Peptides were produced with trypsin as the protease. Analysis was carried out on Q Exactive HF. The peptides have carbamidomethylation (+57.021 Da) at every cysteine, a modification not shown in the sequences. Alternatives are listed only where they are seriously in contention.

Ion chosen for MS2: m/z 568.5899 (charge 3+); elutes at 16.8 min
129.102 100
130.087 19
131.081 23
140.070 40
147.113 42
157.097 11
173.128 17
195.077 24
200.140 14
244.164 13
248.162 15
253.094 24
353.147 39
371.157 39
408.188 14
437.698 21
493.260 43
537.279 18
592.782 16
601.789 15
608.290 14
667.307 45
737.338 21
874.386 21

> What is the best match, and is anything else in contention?
[-17.0265]-QTGTMEAKHEDSGTTK
Assignment confidence: high, 99%

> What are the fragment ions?
y1-H2O: 129.10
y12 2+: 667.31
y5: 493.26
y1: 147.11
b4: 371.16
b4-H2O: 353.15
b2-H2O: 195.08
y8 2+: 437.70
y8: 874.39
y7: 737.34
y1-NH3: 130.09
y11-H2O 2+: 592.78
y2: 248.16
y11 2+: 601.79
y6: 608.29
internal-AK: 200.14

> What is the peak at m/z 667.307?
The signal at m/z 667.307 is annotated y12 2+: the last 12 residues (MEAKHEDSGTTK), charge 2+.